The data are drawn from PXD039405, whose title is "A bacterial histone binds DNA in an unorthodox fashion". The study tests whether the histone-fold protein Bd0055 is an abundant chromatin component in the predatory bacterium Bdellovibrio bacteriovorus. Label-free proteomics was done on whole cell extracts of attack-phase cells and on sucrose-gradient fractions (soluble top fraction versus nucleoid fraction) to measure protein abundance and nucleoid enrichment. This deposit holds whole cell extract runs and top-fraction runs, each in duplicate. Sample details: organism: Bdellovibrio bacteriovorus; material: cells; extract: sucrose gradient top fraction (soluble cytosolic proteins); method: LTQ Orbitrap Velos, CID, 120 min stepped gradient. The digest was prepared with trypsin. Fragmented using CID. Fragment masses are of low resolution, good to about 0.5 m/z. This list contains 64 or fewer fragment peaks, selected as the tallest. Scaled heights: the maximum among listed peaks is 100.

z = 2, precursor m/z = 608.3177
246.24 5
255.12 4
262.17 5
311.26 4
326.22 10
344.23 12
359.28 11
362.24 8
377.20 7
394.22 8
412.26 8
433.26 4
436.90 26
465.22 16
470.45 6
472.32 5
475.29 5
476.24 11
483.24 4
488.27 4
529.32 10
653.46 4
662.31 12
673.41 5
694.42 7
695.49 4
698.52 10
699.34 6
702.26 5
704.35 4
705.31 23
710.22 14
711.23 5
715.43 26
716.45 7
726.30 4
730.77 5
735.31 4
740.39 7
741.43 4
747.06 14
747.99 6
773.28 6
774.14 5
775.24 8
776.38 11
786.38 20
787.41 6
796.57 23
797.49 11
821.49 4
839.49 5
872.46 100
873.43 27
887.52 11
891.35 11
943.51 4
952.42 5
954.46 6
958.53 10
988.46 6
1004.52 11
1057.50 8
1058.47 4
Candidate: ASGGAPLSVVDDK (confidence 99%)
PTMs: none | Monoisotopic mass: 1214.6143 Da | Precursor mass error: +5.4 ppm | Cleavages seen: 7 of 12 | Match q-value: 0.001 | Protein match: Uncharacterized protein (B9G79_17095, A0A1Z3NCF2) | Residues: 40-52 | Precursor neutral mass: 1214.621 Da
What each peak is:
255.12: b4-18
262.17: y2
326.22: b5-18
344.23: b5
377.20: y3
436.90: y8^2
472.32: y9^2
476.24: y4
529.32: y11^2
662.31: y6
740.39: b9
741.43: b9 13C
821.49: b10-18
839.49: b10
872.46: y8
873.43: y8 13C
943.51: y9
954.46: b11
1057.50: y11
1058.47: y11 13C